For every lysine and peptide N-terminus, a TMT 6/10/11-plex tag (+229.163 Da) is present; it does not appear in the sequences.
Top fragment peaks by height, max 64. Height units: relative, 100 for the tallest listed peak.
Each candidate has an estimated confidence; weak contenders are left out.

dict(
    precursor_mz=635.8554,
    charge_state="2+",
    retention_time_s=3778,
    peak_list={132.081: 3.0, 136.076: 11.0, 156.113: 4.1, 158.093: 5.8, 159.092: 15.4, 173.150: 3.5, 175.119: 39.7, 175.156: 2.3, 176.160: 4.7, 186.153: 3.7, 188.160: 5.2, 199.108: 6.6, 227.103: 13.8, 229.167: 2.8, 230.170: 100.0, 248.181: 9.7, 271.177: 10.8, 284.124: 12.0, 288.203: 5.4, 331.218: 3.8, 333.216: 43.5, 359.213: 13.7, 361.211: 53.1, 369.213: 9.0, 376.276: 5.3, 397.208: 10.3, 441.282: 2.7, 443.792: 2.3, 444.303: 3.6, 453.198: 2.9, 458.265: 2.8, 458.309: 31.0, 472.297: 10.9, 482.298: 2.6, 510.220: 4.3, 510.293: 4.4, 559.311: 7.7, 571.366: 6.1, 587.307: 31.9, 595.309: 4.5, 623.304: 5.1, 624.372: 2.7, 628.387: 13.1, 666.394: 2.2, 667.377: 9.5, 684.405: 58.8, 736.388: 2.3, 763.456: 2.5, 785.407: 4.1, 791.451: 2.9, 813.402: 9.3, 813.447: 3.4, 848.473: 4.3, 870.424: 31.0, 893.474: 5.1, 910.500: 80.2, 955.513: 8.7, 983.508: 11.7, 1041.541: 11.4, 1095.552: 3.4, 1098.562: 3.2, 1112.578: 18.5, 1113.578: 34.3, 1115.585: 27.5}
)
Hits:
  MPEPEGILR, 99%
PTMs: only the fixed ones
Chemical formula: C53[13C]4H96N13[15N]O16S
Backbone bonds with an ion: 7 of 8
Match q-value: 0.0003
Measured neutral mass: 1269.696 Da
Peak assignments: tag ion at 230.17; y8 at 910.50; y6 at 684.41; b1 at 361.21; a1 at 333.22; y1 at 175.12; b3 at 587.31; b6 at 870.42; y4 at 458.31; internal-PE at 227.10; internal-PEG at 284.12; b7 at 983.51; y2-NH3 at 271.18; internal-PEGI at 397.21; y6-NH3 at 667.38; b5 at 813.40; a7 at 955.51; a3 at 559.31; internal-PE-CO at 199.11; y1-NH3 at 158.09; y2 at 288.20; internal-PEPEGI at 623.30; y8-NH3 at 893.47; internal-PEGIL at 510.29; internal-PEPEG at 510.22; a5 at 785.41; y7 at 813.45; internal-PEPE at 453.20; b2 at 458.27; y4-NH3 at 441.28; y6-H2O at 666.39

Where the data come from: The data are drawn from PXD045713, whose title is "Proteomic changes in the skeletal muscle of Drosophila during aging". Sample from Drosophila melanogaster. Recorded for this sample: run type: fraction series; strain: w1118; material: thorax (skeletal muscle), male; mixed conditions: age 1 week and 8 weeks; fraction: 15. The protease used was trypsin. The instrument was Orbitrap Fusion, and the fragmentation method was HCD.